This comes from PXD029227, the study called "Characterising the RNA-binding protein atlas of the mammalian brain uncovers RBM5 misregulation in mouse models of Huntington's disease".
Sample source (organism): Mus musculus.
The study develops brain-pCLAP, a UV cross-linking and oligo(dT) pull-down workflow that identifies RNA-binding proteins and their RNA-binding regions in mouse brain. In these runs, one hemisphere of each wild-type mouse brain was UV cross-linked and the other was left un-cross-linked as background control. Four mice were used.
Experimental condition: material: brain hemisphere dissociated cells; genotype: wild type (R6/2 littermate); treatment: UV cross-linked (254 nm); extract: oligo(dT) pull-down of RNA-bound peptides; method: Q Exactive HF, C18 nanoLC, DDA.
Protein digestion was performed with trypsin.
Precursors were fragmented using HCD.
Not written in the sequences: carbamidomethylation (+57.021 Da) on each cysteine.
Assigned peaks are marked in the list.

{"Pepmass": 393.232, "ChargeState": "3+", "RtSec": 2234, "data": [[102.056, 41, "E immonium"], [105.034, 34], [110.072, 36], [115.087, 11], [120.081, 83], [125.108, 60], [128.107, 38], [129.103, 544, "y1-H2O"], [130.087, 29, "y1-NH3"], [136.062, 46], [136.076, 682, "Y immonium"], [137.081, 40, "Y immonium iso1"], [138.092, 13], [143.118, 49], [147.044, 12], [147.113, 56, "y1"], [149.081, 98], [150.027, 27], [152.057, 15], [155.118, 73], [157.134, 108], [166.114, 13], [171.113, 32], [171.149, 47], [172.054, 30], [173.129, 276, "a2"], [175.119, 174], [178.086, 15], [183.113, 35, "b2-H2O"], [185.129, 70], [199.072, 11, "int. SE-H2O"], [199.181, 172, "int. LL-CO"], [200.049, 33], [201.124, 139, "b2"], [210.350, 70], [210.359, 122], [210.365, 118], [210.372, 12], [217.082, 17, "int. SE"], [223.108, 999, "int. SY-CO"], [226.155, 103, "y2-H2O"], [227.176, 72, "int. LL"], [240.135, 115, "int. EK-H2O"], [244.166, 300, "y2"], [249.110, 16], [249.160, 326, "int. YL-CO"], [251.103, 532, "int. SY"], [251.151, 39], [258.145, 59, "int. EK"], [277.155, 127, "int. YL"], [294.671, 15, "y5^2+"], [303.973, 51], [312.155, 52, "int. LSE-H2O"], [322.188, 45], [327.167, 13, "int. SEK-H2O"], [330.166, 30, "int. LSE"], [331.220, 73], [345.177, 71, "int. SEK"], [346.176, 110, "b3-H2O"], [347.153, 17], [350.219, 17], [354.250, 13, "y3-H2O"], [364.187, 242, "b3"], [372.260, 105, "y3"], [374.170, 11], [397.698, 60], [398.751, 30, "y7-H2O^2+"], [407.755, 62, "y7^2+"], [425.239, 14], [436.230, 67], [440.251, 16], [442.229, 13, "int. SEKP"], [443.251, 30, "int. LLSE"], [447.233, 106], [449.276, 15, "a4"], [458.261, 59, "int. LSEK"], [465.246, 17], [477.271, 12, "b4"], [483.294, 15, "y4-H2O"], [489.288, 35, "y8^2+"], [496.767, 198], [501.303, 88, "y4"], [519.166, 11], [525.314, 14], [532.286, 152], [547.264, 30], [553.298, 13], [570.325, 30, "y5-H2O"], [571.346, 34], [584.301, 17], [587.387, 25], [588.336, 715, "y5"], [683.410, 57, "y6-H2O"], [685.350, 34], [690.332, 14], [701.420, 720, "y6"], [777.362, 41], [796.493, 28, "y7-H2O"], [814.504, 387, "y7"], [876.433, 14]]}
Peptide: LSYLLSEKPK [confident]
Modified residues: none; Elemental formula: C55H92N12O16; Measured neutral mass: 1176.674 Da; Residues the ladder does not order: L1-S2